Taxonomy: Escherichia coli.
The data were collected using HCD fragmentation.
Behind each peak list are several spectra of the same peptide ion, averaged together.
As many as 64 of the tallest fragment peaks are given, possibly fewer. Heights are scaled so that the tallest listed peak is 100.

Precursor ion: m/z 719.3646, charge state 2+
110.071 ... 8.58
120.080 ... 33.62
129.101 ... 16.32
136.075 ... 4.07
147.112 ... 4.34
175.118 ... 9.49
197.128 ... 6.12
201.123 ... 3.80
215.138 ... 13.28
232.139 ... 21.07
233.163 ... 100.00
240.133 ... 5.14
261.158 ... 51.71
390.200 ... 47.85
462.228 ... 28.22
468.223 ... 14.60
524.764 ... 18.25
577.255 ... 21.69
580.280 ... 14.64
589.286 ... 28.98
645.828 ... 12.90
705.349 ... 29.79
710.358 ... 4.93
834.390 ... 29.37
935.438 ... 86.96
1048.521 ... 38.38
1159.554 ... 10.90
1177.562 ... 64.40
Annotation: {"y1 +R": 175.118, "y2 +G": 232.139, "y4 +TE": 462.228, "y5 +D": 577.255, "y6 +K": 705.349, "y7 +E": 834.390, "y8 +T": 935.438, "y8++": 468.223, "y9 +I": 1048.521, "y9++": 524.764, "y10 +E": 1177.562, "y10++": 589.286, "y11++ +I": 645.828, "b2 +FI": 261.158, "b3 +E": 390.200, "y10-H2O": 1159.554, "y10-H2O++": 580.280, "a2": 233.163, "prec-H2O++": 710.358, "internal-IT-H2O": 197.128, "internal-IT": 215.138, "Imm-F": 120.080}
Ranking:
1. FIEITEKDTEGR: 99%
PTMs: none; Chemical formula: C62H100N16O23; Theoretical neutral mass: 1436.7147 Da; Matched intensity: 94%; Source protein: Alkyl hydroperoxide reductase C (ahpC, P0AE08); Residues: 21-32; Species: Escherichia coli; Order taken from the database: T9-E10